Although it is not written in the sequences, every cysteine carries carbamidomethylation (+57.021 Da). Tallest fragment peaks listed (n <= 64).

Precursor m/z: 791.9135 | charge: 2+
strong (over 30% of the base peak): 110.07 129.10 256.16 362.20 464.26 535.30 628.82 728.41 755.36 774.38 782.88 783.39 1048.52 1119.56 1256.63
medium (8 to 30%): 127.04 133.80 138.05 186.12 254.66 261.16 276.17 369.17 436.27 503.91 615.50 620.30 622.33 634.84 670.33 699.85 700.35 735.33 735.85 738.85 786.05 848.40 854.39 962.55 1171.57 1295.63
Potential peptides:
1. LAAAHASLLNGSDNTK [0.99]
PTMs: none | Molecular formula: C66H111N21O24 | Monoisotopic mass: 1581.8111 Da | Share of listed intensity explained: 56% | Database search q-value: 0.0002 | Protein: Pyruvate, phosphate dikinase (ppdK, A0A9E4P7Z8) | Residues: 911-926 | Neutral mass: 1581.812 Da
Annotation: 110.07 H immonium, 129.10 y(1)-H2O, 256.16 b(3), 362.20 y(3), 436.27 a(5), 464.26 b(5), 535.30 b(6), 620.30 y(12)-NH3 2+, 622.33 b(7), 628.82 y(12) 2+, 699.85 y(14) 2+, 700.35 y(14) 2+ isotope, 735.33 y(7), 783.39 precursor-NH3 2+, 848.40 y(8), 962.55 b(10), 1048.52 y(10), 1119.56 y(11), 1256.63 y(12)

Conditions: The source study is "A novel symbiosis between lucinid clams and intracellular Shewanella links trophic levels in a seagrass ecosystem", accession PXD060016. Recorded for this sample: organism: Loripes orbiculatus with symbionts (Candidatus Thiodiazotropha taylori, Shewanella sp.); material: gill tissue; setting: intertidal seagrass sediment. Digestion of the proteins employed trypsin. Recorded with HCD fragmentation (instrument: Q Exactive HF).